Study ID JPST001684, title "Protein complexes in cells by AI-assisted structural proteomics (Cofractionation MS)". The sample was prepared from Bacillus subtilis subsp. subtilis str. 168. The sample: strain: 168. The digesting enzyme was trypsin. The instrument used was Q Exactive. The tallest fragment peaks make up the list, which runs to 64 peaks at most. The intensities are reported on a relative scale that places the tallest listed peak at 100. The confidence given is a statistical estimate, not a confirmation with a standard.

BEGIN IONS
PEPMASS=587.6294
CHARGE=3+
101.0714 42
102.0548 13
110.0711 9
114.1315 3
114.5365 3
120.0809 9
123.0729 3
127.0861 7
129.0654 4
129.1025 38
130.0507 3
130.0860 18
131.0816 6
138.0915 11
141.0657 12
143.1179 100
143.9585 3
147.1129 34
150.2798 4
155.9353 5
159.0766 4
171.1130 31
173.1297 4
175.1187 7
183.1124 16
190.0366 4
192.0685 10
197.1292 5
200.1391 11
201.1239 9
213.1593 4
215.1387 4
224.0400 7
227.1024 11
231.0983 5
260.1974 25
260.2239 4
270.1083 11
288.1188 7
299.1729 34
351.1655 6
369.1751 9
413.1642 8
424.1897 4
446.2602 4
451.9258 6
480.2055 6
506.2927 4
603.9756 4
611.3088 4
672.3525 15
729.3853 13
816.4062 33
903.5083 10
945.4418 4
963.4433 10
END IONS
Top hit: GIQVGTEIM[Oxidation]SGPEADIK (0.99)
Modified residues: oxidation on M9
Precursor mass error: +0.1 ppm
Explained intensity: 70%
Backbone bonds with an ion: 9 of 16
Organism: Bacillus subtilis
Precursor neutral mass: 1759.866 Da
Assigned peaks: 101.0714: imm. Q, 102.0548: imm. E, 129.1025: y1-18, 130.0860: y1-17, 131.0816: internal-GT-28, 141.0657: internal-GT-18, 143.1179: a2, 147.1129: y1, 159.0766: internal-GT, 171.1130: b2, 227.1024: internal-PE, 231.0983: internal-TE, 260.1974: y2, 270.1083: internal-GTE-18, 288.1188: internal-GTE, 299.1729: b3, 413.1642: internal-PEAD, 446.2602: y4, 672.3525: y6, 729.3853: y7, 816.4062: y8, 945.4418: y9-18, 963.4433: y9